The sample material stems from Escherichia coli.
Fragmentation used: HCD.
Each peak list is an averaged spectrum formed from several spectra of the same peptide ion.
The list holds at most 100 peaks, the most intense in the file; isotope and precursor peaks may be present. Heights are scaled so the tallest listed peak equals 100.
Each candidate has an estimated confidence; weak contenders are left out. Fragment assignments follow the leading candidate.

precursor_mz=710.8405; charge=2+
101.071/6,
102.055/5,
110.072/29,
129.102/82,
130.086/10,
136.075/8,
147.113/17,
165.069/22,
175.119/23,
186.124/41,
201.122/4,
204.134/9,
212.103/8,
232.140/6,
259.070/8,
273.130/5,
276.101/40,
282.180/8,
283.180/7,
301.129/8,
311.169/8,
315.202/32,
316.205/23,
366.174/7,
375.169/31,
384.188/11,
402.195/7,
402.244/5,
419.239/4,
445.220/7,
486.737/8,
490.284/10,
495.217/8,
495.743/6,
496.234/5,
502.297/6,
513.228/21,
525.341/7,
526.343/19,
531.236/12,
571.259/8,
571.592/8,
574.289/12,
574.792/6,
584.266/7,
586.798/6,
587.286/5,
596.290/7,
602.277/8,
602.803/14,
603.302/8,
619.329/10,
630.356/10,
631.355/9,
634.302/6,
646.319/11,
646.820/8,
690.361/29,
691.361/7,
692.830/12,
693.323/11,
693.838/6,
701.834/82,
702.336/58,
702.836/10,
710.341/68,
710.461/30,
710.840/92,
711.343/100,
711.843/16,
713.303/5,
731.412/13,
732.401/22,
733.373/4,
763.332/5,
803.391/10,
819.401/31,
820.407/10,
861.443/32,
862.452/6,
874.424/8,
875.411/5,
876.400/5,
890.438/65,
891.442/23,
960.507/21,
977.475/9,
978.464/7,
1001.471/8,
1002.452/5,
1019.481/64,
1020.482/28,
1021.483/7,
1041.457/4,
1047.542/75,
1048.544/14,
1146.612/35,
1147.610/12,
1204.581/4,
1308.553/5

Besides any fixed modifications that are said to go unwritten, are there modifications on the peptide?
No reportable modification.

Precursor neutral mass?
First m/z − 1.00728, then × 2: 1419.666 Da.

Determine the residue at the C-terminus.
Arginine, R.

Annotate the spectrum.
175.119 y1 | 419.239 y3 | 490.284 y4 | 619.329 y5 | 690.361 y6 | 819.401 y7 | 890.438 y8 | 1019.481 y9 | 574.289 y10^2+ | 1204.581 y11 | 602.803 y11^2+ | 646.319 y12^2+ | 402.195 b4 | 531.236 b5 | 602.277 b6 | 366.174 b7^2+ | 1002.452 b10 | 1001.471 y9-18 | 384.188 b4-18 | 513.228 b5-18 | 584.266 b6-18 | 713.303 b7-18 | 102.055 a1 | 701.834 precursor-18^2+ | 710.840 precursor^2+ | 574.792 y10^2+ iso1 | 603.302 y11^2+ iso1 | 646.820 y12^2+ iso1 | 691.361 y6 iso1 | 702.336 precursor-18^2+ iso1 | 702.836 precursor-18^2+ iso2 | 711.343 precursor^2+ iso1 | 711.843 precursor^2+ iso2 | 820.407 y7 iso1 | 891.442 y8 iso1 | 1020.482 y9 iso1 | 1021.483 y9 iso2

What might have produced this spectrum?
ESGKEAEAEAMLR
Confidence: 99%

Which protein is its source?
Cellulose synthase operon protein C (bcsC, P37650), residues 585 to 597.

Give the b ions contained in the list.
b4, b5, b6, b7 and b10.

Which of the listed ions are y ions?
y1, y3, y4, y5, y6, y7, y8, y9, y10, y11 and y12.

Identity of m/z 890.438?
The peak at m/z 890.438 is assigned to y8, which represents the last 8 residues (AEAEAMLR), charge 1+.